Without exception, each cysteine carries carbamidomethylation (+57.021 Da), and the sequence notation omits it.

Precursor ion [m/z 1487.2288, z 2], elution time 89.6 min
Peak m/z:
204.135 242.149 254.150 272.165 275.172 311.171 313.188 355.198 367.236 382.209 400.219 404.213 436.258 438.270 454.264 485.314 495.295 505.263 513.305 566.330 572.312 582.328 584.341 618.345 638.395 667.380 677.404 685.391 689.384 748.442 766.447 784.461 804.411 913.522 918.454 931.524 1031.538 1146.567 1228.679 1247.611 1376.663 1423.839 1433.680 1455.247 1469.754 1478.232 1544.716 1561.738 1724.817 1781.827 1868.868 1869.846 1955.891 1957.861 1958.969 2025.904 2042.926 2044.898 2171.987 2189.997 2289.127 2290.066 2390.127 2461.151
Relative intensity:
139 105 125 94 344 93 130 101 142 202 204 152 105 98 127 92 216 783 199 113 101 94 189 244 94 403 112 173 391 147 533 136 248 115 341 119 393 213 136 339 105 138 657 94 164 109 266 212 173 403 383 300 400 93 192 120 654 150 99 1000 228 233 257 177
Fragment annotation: y2+ at 204.14, internal-LQ at 242.15, y3+ at 275.17, b3+ at 313.19, b4-H2O+ at 382.21, b4+ at 400.22, y4+ at 404.21, b5-H2O+ at 495.30, y5+ at 505.26, b5+ at 513.31, b6-H2O+ at 566.33, b6+ at 584.34, y6+ at 618.35, b7-H2O+ at 667.38, b7+ at 685.39, y7+ at 689.38, b8-H2O+ at 766.45, b8+ at 784.46, y8+ at 804.41, b9-H2O+ at 913.52, y9+ at 918.45, b9+ at 931.52, y10+ at 1031.54, y11+ at 1146.57, y12+ at 1247.61, y13+ at 1376.66, y14+ at 1433.68, prec-H2O++ at 1478.23, y15-NH3+ at 1544.72, y15+ at 1561.74, y16+ at 1724.82, y17+ at 1781.83, y18+ at 1868.87, y19+ at 1955.89, y20-NH3+ at 2025.90, y20+ at 2042.93, y21-H2O+ at 2171.99, y21+ at 2190.00, y23+ at 2390.13, y24+ at 2461.15
Peptide call: ALQSLATVFSSSGYQGETDLNDAITEAGK
Match confidence: high
PTMs: none | Formula: C127H201N33O49 | Precursor error: +6.0 ppm | From protein: Sorting nexin-9 (SNX9, Q9Y5X1) | Position in protein: 441-469 | Taxon: Homo sapiens | Neutral mass: 2972.443 Da

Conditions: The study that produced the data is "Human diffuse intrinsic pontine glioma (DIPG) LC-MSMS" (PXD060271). Material from Homo sapiens was analysed. The sample: material: cells; extract: anti-Flag immunoprecipitation. The protease used was trypsin. Data were collected with HCD fragmentation on Q Exactive HF.